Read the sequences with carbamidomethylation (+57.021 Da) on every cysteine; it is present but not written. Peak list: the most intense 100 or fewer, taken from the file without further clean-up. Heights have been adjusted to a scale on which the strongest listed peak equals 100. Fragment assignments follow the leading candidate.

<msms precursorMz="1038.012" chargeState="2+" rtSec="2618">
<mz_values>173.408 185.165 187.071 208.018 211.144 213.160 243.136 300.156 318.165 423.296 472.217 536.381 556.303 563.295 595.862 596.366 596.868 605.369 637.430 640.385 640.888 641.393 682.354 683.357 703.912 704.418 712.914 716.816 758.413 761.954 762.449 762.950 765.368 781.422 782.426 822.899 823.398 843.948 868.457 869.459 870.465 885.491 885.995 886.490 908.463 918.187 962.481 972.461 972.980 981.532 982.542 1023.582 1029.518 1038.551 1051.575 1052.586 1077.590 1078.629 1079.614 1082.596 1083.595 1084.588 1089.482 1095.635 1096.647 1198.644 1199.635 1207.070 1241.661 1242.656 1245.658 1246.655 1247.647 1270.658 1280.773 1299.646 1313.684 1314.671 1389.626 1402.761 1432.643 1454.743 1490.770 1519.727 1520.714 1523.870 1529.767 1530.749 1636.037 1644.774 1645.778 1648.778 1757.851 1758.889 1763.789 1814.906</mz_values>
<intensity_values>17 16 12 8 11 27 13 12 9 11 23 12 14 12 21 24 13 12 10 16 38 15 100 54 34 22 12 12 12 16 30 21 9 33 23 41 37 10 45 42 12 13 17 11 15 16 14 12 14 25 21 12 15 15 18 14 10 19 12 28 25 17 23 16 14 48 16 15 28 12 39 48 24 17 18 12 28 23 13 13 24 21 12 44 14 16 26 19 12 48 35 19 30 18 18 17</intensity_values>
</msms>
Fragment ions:
m/z 1198.644: b10
m/z 1644.774: b14
m/z 1519.727: y13
m/z 822.899: b14²⁺
m/z 823.398: b14²⁺ iso1
m/z 1645.778: b14 iso1
m/z 1757.851: b15
m/z 1313.684: b11
m/z 213.160: b2
m/z 1529.767: b13
m/z 1648.778: y14
m/z 1051.575: b9
m/z 1763.789: y15
m/z 1814.906: b16
m/z 185.165: a2
m/z 1029.518: precursor-NH3²⁺
m/z 1052.586: b9 iso1
m/z 556.303: b5
m/z 243.136: y2-H2O
m/z 300.156: y3-H2O
m/z 972.461: b17²⁺
m/z 1023.582: a9
m/z 318.165: y3
m/z 765.368: b13²⁺
Peptide call: LVVDEPERLFDSEDLGEL (99%)
Modified residues: none
Elemental formula: C91H143N21O34
Calculated mass: 2074.0106 Da
Matched intensity: 28%
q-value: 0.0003
From protein: NAD-specific glutamate dehydrogenase (gdhB, A0A0D8FYP6)
Residues: 1387-1404
Order not shown by the fragments: L1-V2, P6-L9, S12-E13

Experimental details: Organism(s): Ferrimicrobium acidiphilum DSM 19497. Recorded for this sample: strain: DSM 19497; material: cells. enzyme=trypsin. The spectra come from Orbitrap Fusion, and fragmentation was by HCD.